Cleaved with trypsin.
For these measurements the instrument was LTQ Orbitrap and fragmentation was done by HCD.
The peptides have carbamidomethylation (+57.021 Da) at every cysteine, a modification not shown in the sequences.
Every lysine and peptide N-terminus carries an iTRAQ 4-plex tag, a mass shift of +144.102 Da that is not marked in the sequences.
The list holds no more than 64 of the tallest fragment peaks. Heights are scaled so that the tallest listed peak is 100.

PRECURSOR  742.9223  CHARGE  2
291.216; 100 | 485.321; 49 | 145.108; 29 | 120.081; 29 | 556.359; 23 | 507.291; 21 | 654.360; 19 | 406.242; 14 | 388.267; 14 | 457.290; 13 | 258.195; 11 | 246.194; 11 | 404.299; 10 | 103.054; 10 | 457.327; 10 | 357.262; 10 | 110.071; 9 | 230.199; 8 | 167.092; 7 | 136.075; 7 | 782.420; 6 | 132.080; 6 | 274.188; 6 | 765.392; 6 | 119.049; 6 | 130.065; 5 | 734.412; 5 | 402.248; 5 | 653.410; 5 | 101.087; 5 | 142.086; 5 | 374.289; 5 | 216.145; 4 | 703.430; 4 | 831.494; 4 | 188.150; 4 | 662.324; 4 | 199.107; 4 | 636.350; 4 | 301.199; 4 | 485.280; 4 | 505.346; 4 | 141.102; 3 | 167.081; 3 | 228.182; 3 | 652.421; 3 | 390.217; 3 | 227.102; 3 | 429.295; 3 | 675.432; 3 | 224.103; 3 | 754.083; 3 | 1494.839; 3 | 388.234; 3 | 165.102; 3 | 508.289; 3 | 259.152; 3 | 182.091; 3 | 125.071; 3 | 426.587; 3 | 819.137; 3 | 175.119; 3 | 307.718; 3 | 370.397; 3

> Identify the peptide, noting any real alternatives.
  LVQAFQFTDK (0.99)

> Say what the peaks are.
imm(F): 120.081
whole tag: 145.108
a1: 230.199
b1: 258.195
y1-NH3: 274.188
y1: 291.216
b2: 357.262
y2-H2O: 388.234
y2: 406.242
a3: 457.327
b3: 485.321
y3: 507.291
b4: 556.359
y4-H2O: 636.350
y4: 654.360
a5: 675.432
b5: 703.430
precursor-NH3^2: 734.412
y5-NH3: 765.392
y5: 782.420
b6: 831.494

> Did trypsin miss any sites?
No, none.

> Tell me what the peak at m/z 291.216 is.
m/z 291.216, ion y1, the last residue (K), charge 1+.